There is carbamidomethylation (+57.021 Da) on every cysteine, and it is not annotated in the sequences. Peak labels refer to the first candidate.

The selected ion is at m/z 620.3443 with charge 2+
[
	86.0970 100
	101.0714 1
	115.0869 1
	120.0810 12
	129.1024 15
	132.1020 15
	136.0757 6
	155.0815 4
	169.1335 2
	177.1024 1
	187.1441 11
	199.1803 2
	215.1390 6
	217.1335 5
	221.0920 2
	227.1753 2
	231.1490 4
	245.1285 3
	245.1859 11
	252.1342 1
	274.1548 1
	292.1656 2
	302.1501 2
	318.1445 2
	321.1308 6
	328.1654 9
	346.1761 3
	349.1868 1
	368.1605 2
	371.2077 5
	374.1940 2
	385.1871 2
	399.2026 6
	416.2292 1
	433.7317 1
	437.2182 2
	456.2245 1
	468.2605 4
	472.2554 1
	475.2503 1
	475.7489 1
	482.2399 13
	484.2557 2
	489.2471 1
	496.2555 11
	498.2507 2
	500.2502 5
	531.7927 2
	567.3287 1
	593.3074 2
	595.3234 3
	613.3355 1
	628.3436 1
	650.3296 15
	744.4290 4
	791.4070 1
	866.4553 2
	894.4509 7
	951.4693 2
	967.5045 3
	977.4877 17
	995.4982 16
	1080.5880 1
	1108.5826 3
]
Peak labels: immonium L/I 86.0970, b9-18 977.4877, b9 995.4982, y1 132.1020, b6 650.3296, immonium F 120.0810, b4 496.2555, y2 245.1859, internal TI-28 187.1441, internal PFT-18 328.1654, b8 894.4509, internal FPGP 399.2026, immonium Y 136.0757, internal TI 215.1390, internal PGPFT 500.2502, internal FP-28 217.1335, a4 468.2605, y7 744.4290, internal PG 155.0815, a9 967.5045, b10 1108.5826, internal PFT 346.1761, internal FP 245.1285, b9^2 498.2507, b2 292.1656, b7^2 374.1940, internal YG 221.0920, a8 866.4553, internal GFP 302.1501, internal YGF 368.1605, y2-18 227.1753, b5 593.3074, b9-18^2 489.2471, internal PGPFTI 613.3355, internal PGP 252.1342, b3 349.1868, b2-18 274.1548, a10 1080.5880
Top candidate: KYGFPGPFTIL (99%)
Modified residues: none | Formula: C63H90N12O14 | Calculated mass: 1238.6699 Da | Precursor error: +3.3 ppm | Intensity explained: 79% | Protein: Fe-S oxidoreductase (COPRO5265_1239, B5Y9U8) | Precursor neutral mass: 1238.674 Da

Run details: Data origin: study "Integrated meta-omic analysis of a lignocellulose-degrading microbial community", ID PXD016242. Conditions of this sample: organism: SEM1b microbial consortium (Ruminiclostridium thermocellum, Coprothermobacter proteolyticus, Methanothermobacter thermautotrophicus and others); material: cells from culture; medium: spruce cellulose medium; time: 38 h. The proteins had been digested by trypsin. Instrument and fragmentation method: Q Exactive, HCD.